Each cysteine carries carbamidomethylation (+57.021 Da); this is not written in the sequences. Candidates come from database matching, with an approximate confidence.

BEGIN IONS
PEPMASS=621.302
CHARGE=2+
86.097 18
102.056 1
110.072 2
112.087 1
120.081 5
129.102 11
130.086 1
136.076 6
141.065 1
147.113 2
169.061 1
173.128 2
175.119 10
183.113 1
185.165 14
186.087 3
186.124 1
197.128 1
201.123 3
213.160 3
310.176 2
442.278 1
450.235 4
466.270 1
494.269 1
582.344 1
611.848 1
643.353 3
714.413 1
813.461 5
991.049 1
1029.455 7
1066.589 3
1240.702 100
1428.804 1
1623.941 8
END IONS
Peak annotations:
147.113 y1
494.269 y4
1029.455 y9
213.160 b2
129.102 y1-H2O
130.086 y1-NH3
310.176 b3-H2O
185.165 a2
86.097 immonium L/I
102.056 immonium E
120.081 immonium F
Best candidate: IVDGSEFAEFK - 0.90
Modifications: none
Elemental formula: C57H84N12O19
Theoretical neutral mass: 1240.5976 Da
Matched intensity: 29%
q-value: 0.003
Measured neutral mass: 1240.589 Da
Residues whose order the peaks leave open: I1-V2, D3-F7, A8-F10

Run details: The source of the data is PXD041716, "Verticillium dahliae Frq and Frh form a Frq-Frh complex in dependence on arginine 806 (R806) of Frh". Organism of origin: Verticillium dahliae JR2. The sample: strain: JR2; material: mycelium; medium: simulated xylem medium; time: 2 days; extract: GFP pull-down eluate. The proteins were cleaved with trypsin. The data come from Q Exactive HF. These are deconvoluted peaks, so an ion of higher charge, the precursor included, can appear at its 1+ m/z.